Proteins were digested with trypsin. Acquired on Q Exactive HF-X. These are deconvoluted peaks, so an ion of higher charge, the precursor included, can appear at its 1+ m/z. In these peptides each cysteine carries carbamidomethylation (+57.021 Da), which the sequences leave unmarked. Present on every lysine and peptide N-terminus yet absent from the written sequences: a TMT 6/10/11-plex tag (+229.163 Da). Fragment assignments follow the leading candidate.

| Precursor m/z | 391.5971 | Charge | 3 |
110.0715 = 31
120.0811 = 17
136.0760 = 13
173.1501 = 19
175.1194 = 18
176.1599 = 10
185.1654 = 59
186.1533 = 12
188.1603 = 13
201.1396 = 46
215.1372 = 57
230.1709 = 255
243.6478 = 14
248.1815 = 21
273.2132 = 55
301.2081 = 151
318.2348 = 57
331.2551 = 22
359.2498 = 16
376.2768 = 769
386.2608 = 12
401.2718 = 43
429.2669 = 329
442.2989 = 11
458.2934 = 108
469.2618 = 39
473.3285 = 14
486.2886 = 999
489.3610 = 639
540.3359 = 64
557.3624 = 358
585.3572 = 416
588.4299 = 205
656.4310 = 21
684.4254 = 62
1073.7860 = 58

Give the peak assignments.
mz,ion
230.1709,cleaved tag
273.2132,a1
301.2081,b1
359.2498,y1-NH3
376.2768,y1
401.2718,a2
429.2669,b2
458.2934,a3
469.2618,b3-NH3
486.2886,b3
489.3610,y2
557.3624,a4
585.3572,b4
588.4299,y3
656.4310,a5
684.4254,b5

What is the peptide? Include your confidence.
AQGVVLK
Estimated confidence: very high, 99%